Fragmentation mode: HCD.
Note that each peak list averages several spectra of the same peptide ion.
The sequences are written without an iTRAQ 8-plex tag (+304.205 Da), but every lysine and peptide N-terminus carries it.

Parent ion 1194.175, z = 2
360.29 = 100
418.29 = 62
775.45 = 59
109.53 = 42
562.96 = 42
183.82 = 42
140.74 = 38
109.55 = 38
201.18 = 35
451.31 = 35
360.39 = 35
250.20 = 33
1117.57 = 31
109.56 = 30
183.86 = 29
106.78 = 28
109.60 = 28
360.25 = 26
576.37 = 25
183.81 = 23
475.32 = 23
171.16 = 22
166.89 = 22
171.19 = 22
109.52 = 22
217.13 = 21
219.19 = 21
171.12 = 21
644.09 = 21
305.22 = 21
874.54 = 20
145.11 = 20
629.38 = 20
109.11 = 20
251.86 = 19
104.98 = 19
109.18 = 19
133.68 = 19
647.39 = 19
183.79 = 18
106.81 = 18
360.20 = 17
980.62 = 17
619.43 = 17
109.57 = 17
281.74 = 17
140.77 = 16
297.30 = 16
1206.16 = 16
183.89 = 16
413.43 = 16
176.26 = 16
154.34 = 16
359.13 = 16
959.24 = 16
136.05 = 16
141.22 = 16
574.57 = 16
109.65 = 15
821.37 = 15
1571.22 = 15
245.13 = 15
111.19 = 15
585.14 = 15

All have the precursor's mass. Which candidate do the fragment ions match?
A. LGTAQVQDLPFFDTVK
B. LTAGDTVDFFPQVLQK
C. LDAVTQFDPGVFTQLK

A - LGTAQVQDLPFFDTVK.

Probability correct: 99%
Fragment matches:
m/z 418.29: b1
m/z 451.31: y1
m/z 475.32: b2
m/z 576.37: b3
m/z 629.38: b4-H2O
m/z 647.39: b4
m/z 775.45: b5
m/z 874.54: b6
m/z 1117.57: b8